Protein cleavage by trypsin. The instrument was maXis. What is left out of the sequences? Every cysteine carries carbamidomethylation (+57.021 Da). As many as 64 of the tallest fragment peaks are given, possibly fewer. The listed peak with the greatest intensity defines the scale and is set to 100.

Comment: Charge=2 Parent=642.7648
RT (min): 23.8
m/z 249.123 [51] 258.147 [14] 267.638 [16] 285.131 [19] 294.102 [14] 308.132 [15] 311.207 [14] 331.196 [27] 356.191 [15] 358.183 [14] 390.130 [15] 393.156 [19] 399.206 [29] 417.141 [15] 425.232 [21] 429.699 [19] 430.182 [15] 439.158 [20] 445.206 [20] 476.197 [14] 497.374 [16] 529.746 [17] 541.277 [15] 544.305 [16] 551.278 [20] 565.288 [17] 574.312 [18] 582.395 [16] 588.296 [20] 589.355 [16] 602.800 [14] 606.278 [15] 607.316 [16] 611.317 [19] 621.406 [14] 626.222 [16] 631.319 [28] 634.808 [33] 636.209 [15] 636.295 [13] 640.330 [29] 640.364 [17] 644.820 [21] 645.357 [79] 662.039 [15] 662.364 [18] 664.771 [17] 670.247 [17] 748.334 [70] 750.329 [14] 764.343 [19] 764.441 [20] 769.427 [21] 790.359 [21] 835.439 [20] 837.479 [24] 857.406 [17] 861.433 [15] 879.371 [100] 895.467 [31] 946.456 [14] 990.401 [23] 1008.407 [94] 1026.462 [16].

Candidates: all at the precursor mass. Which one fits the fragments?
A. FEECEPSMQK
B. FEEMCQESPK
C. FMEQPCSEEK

Candidate B. Matched b and y fragment ions: 2 for A, 4 for B and 0 for C.

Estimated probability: 99%
Explained peaks:
y7 879.371
y8 1008.407
a2 249.123
y3 331.196
y8-H2O 990.401
y5 588.296
EEM internal 390.130